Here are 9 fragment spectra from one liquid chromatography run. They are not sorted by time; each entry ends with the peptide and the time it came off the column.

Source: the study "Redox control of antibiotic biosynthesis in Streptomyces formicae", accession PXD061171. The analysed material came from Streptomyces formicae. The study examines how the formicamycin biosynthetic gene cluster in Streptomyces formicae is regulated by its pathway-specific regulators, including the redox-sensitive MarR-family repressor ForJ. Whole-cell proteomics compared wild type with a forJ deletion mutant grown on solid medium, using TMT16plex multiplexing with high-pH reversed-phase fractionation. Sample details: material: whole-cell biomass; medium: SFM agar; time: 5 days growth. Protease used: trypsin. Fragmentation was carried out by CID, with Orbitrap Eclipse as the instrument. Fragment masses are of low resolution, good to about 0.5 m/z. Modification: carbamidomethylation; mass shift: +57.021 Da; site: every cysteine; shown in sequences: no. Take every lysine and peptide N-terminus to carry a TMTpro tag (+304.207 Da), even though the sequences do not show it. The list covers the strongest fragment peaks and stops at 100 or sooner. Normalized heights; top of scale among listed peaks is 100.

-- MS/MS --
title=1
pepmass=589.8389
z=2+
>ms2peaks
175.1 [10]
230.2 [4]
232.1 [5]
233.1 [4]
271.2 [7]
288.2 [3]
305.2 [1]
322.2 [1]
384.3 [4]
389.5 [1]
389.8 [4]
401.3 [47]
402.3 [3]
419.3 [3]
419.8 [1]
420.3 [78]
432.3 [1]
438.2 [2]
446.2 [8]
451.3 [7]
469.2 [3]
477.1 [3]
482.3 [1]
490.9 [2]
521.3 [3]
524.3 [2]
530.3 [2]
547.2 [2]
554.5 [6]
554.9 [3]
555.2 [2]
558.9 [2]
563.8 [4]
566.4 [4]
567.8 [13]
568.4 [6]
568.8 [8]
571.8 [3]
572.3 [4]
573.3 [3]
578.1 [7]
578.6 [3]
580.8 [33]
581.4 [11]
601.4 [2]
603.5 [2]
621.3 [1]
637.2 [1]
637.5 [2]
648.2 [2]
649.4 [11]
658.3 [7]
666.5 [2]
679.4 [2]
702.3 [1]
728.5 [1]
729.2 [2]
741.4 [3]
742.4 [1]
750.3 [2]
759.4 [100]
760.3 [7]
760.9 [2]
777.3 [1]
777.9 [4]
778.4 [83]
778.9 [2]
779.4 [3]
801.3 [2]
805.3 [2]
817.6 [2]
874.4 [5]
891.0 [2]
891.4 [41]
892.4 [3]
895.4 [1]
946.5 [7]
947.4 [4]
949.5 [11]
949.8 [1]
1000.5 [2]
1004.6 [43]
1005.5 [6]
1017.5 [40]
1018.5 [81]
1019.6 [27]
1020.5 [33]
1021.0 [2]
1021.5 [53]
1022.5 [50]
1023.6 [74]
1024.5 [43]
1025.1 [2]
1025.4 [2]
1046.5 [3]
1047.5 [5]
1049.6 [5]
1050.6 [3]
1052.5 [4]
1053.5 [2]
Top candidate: DTGAELLR
Assignment confidence: secure
Assigned peaks: y1 at 175.1; y2-NH3 at 271.2; y2 at 288.2; y3-NH3 at 384.3; y3 at 401.3; y3 M+1 at 402.3; b1 at 420.3; b2 at 521.3; precursor-H2O^2+ at 580.8; y5 at 601.4; b4 at 649.4; y6 at 658.3; y7-H2O at 741.4; y7 at 759.4; y7 M+1 at 760.3; b5 at 778.4; b6 at 891.4; b6 M+1 at 892.4; b7 at 1004.6; b7 M+1 at 1005.5
Recorded at 54.3 min

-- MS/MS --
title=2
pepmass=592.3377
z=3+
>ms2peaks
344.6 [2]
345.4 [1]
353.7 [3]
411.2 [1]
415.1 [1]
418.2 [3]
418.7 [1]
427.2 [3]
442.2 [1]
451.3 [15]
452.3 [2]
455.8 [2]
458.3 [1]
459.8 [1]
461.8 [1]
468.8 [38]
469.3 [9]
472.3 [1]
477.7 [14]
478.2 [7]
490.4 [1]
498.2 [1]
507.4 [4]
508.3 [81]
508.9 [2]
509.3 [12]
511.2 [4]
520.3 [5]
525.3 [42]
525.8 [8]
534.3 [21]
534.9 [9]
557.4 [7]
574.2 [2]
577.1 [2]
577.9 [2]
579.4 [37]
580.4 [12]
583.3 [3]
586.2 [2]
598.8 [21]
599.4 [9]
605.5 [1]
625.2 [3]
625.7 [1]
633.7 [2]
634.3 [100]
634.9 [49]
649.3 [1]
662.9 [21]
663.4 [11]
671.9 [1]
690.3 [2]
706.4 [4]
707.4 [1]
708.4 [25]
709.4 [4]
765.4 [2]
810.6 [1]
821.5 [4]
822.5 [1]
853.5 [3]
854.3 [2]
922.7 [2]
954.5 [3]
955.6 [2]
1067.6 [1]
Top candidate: HYTFTLEAGK
Assignment confidence: secure
Assigned peaks: b3^2+ at 353.7; b4^2+ at 427.2; y1 at 451.3; y1 M+1 at 452.3; b5-H2O^2+ at 468.8; b5^2+ at 477.7; y2 at 508.3; b6-H2O^2+ at 525.3; b6^2+ at 534.3; y3 at 579.4; y3 M+1 at 580.4; b7^2+ at 598.8; b8^2+ at 634.3; b9^2+ at 662.9; b3 at 706.4; b3 M+1 at 707.4; y4 at 708.4; y4 M+1 at 709.4; y5 at 821.5; y5 M+1 at 822.5; b4 at 853.5; b4 M+1 at 854.3; b5 at 954.5; b5 M+1 at 955.6
Recorded at 66.6 min

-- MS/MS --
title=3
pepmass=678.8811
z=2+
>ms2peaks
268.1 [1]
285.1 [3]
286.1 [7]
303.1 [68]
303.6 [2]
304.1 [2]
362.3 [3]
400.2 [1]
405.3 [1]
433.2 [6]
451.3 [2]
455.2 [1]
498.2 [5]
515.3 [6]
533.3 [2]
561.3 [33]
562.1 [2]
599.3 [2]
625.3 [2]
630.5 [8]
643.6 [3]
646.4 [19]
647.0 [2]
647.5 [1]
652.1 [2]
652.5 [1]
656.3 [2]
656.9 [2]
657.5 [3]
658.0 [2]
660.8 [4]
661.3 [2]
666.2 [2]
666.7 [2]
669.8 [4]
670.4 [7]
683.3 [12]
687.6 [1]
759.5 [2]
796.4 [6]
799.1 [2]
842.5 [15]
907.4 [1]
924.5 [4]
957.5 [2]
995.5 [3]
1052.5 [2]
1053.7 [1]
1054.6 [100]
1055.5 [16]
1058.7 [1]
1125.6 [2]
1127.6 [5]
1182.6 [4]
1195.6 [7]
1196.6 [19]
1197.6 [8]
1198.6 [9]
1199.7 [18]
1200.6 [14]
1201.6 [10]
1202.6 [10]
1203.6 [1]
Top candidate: GAQIPAPDQR
Assignment confidence: secure
Assigned peaks: y2-H2O at 285.1; y2-NH3 at 286.1; y2 at 303.1; b1 at 362.3; b2 at 433.2; y4 at 515.3; b3 at 561.3; a4 at 646.4; b4-H2O at 656.3; y6-NH3 at 666.2; precursor-H2O^2+ at 669.8; y6 at 683.3; y7 at 796.4; b6 at 842.5; y8 at 924.5; y9 at 995.5; b8 at 1054.6; b8 M+1 at 1055.5; b9 at 1182.6
Recorded at 45.9 min

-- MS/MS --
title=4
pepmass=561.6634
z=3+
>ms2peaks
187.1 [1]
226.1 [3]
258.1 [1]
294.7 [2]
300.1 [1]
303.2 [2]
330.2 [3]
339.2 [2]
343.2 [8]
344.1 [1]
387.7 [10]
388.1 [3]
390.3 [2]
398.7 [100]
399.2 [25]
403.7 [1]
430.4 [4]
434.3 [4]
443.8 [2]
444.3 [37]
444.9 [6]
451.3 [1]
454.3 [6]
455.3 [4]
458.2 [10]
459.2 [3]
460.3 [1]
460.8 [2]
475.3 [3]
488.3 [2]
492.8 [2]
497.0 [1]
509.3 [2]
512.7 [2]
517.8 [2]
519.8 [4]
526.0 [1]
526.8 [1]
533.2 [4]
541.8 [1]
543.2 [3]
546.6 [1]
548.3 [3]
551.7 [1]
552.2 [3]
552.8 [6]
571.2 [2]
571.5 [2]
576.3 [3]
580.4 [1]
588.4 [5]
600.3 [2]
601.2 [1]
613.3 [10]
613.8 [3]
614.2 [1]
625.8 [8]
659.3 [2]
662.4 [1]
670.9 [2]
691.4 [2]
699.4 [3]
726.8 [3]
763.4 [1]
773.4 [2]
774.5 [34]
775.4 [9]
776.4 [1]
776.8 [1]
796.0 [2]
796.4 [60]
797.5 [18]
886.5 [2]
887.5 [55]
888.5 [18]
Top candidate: GLIADIPQLDPAR
Assignment confidence: secure
Assigned peaks: y3 at 343.2; b5^2+ at 387.7; y7^2+ at 398.7; b6^2+ at 444.3; y4 at 458.2; y4 M+1 at 459.2; b2 at 475.3; b7^2+ at 492.8; y9^2+ at 512.7; b3 at 588.4; b9^2+ at 613.3; y6 at 699.4; b5 at 774.5; b5 M+1 at 775.4; y7 at 796.4; y7 M+1 at 797.5; b6 at 887.5; b6 M+1 at 888.5
Recorded at 88.0 min

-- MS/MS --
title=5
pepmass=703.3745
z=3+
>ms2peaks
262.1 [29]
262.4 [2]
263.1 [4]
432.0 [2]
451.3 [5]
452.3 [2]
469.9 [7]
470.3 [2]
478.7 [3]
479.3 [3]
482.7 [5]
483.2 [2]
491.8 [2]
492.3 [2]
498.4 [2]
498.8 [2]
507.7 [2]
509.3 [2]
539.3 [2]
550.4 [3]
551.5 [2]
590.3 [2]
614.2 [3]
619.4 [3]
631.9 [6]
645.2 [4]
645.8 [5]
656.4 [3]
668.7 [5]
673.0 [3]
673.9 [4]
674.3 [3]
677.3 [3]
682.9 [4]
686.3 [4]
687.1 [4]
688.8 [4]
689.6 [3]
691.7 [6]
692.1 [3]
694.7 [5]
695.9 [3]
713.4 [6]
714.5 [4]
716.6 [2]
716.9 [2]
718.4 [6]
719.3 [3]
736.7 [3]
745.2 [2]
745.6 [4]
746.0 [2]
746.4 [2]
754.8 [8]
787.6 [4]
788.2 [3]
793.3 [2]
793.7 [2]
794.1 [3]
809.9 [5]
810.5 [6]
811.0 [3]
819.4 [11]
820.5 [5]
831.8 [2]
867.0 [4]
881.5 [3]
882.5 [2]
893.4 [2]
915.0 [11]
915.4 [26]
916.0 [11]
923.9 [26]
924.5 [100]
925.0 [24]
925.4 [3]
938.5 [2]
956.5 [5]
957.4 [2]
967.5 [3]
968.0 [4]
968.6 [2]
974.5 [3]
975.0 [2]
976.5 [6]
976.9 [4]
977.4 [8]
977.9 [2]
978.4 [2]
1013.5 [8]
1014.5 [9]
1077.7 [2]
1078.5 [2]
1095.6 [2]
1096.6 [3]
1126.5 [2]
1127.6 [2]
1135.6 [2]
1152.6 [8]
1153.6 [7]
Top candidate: FGFGPATLGHTVEIDSR
Assignment confidence: secure
Assigned peaks: y2 at 262.1; y8^2+ at 478.7; b2 at 509.3; y5 at 619.4; b3 at 656.4; b11^2+ at 695.9; b4 at 713.4; y6 at 718.4; y6 M+1 at 719.3; b5 at 810.5; y7 at 819.4; y7 M+1 at 820.5; b6 at 881.5; b6 M+1 at 882.5; b15-H2O^2+ at 915.0; b15^2+ at 924.5; y8 at 956.5; y8 M+1 at 957.4; y9 at 1013.5; b8 at 1095.6; b9 at 1152.6
Recorded at 80.3 min

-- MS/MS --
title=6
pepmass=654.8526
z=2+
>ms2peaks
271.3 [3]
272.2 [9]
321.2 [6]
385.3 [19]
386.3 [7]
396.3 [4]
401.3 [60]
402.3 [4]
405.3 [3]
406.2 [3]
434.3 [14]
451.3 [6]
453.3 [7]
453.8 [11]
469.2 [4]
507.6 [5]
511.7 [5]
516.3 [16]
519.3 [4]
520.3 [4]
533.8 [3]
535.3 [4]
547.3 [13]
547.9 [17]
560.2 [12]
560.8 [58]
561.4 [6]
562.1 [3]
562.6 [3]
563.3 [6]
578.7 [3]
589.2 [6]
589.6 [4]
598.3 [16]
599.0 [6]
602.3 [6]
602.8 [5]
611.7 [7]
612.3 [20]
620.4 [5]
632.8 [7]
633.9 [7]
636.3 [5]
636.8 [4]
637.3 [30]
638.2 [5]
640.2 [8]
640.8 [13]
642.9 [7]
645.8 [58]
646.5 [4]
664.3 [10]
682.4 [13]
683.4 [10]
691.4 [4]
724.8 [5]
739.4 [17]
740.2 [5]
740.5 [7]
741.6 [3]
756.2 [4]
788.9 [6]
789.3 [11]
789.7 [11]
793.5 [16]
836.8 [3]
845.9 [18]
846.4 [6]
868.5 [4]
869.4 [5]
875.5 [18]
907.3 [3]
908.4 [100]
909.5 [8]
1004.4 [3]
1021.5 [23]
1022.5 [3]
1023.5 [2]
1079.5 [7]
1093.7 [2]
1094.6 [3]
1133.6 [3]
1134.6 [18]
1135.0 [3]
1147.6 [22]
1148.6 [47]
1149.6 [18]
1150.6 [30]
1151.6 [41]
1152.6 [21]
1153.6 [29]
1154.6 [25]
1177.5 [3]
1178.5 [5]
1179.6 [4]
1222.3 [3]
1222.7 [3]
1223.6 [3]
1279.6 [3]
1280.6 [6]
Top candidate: ETEEDLLR
Assignment confidence: secure
Assigned peaks: y3 at 401.3; y3 M+1 at 402.3; b1 at 434.3; y4 at 516.3; b2 at 535.3; a3 at 636.3; precursor-H2O^2+ at 645.8; b3 at 664.3; b4 at 793.5; y7 at 875.5; b5 at 908.4; b5 M+1 at 909.5; b6 at 1021.5; b6 M+1 at 1022.5; b7 at 1134.6
Recorded at 58.5 min

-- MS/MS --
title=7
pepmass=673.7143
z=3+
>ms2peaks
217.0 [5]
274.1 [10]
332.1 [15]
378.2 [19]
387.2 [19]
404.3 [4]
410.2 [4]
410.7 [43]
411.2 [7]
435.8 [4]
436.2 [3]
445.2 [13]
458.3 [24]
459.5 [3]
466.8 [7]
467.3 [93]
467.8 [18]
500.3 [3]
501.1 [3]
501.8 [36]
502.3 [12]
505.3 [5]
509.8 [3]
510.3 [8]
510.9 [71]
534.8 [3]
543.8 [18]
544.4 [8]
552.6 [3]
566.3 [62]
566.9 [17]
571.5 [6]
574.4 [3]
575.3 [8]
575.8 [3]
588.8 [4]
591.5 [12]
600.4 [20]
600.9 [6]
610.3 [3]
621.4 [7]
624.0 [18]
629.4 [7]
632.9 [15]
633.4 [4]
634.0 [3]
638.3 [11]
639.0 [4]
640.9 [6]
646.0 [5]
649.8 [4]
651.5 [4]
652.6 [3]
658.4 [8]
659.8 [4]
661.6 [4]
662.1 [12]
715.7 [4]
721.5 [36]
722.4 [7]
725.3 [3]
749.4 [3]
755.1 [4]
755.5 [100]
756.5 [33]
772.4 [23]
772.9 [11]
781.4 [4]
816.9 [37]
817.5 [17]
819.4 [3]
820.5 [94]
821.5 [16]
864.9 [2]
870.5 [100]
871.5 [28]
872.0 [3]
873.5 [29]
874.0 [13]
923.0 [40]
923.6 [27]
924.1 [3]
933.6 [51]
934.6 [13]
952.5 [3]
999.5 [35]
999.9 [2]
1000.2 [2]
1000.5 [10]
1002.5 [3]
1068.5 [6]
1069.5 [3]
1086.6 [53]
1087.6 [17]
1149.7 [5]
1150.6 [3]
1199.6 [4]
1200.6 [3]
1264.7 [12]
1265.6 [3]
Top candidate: VTSEVLSEDPSLALVR
Assignment confidence: secure
Assigned peaks: y2 at 274.1; y7^2+ at 378.2; y3 at 387.2; b1 at 404.3; y8^2+ at 435.8; y4 at 458.3; y4 M+1 at 459.5; b6^2+ at 467.3; y9^2+ at 500.3; b2 at 505.3; b7^2+ at 510.9; y10^2+ at 543.8; b8-H2O^2+ at 566.3; y5 at 571.5; b3-H2O at 574.4; y11-H2O^2+ at 591.5; y11^2+ at 600.4; b9-H2O^2+ at 624.0; b9^2+ at 632.9; y12^2+ at 649.8; y6 at 658.4; b4 at 721.5; b4 M+1 at 722.4; y7 at 755.5; y7 M+1 at 756.5; b12-H2O^2+ at 772.4; b13^2+ at 816.9; b5 at 820.5; b5 M+1 at 821.5; y8 at 870.5; y8 M+1 at 871.5; b14^2+ at 873.5; b15^2+ at 923.0; b6 at 933.6; b6 M+1 at 934.6; y9 at 999.5; y10 at 1086.6; y10 M+1 at 1087.6; b8 at 1149.7; b8 M+1 at 1150.6; y11 at 1199.6; y11 M+1 at 1200.6; b9 at 1264.7; b9 M+1 at 1265.6
Recorded at 84.1 min

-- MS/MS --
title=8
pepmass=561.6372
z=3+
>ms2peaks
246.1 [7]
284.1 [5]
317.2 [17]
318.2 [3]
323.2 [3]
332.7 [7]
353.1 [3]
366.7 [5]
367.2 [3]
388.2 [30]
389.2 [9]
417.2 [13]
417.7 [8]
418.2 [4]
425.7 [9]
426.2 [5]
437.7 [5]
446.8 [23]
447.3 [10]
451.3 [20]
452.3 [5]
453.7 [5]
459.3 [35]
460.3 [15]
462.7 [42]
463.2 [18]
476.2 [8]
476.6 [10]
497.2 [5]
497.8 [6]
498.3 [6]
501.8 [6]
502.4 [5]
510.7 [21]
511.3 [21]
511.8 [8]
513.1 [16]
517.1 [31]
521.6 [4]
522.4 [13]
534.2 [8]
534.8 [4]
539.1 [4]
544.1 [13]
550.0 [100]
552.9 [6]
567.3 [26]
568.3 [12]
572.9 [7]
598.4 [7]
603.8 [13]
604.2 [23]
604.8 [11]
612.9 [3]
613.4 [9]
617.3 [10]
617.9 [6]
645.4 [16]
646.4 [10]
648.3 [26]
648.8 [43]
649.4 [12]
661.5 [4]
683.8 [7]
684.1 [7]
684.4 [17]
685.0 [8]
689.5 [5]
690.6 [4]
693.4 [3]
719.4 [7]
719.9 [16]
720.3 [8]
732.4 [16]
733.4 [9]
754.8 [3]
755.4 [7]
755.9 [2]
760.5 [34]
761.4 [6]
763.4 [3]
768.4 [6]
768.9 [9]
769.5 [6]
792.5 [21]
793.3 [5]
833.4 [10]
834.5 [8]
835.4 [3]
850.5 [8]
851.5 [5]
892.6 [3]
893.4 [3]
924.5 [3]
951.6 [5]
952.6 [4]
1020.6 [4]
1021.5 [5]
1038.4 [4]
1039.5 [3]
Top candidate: YVPWTSWAAAAR
Assignment confidence: secure
Assigned peaks: y2 at 246.1; y3 at 317.2; y6^2+ at 323.2; y7^2+ at 366.7; y4 at 388.2; y4 M+1 at 389.2; y8^2+ at 417.2; y5 at 459.3; y9^2+ or b6-H2O^2+ at 510.7; y10-H2O^2+ at 550.0; b2 at 567.3; b2 M+1 at 568.3; b7-H2O^2+ at 603.8; b7^2+ at 612.9; y6 at 645.4; b8^2+ at 648.8; b10^2+ at 719.9; y7 at 732.4; y7 M+1 at 733.4; y8 at 833.4; b4 at 850.5; b4 M+1 at 851.5; b5 at 951.6; b6-H2O at 1020.6
Recorded at 88.7 min

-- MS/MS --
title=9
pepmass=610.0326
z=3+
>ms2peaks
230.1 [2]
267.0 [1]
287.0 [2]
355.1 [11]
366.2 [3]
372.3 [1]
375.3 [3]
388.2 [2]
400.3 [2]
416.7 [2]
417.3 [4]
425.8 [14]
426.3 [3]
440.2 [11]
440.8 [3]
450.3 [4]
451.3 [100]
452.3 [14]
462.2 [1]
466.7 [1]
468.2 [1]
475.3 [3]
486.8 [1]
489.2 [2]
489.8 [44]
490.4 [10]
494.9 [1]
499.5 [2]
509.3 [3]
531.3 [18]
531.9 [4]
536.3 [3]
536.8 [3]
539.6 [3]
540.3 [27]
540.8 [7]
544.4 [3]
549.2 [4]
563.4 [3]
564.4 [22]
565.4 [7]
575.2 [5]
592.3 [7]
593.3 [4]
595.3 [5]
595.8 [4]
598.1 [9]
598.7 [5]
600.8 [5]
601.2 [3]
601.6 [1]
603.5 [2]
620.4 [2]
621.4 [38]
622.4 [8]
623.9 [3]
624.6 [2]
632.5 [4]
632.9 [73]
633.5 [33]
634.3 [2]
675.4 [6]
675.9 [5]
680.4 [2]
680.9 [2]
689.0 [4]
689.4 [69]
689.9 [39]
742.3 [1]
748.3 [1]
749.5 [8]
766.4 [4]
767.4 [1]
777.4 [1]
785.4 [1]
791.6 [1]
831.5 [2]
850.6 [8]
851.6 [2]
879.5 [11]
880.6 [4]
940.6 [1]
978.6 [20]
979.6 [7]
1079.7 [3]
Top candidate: QFDALVTQGIK
Assignment confidence: secure
Assigned peaks: y4^2+ at 375.3; y5^2+ at 425.8; b5^2+ at 440.2; y1 at 451.3; y1 M+1 at 452.3; y6^2+ at 475.3; b6^2+ at 489.8; b7-H2O^2+ at 531.3; b7^2+ at 540.3; b2-NH3 at 563.4; y2 at 564.4; y2 M+1 at 565.4; y3 at 621.4; y3 M+1 at 622.4; b9-H2O^2+ at 623.9; b9^2+ at 632.9; b10-H2O^2+ at 680.4; b10^2+ at 689.4; y4 at 749.5; b4 at 766.4; b4 M+1 at 767.4; y5 at 850.6; y5 M+1 at 851.6; b5 at 879.5; b5 M+1 at 880.6; b6 at 978.6; b6 M+1 at 979.6; b7 at 1079.7
Recorded at 82.3 min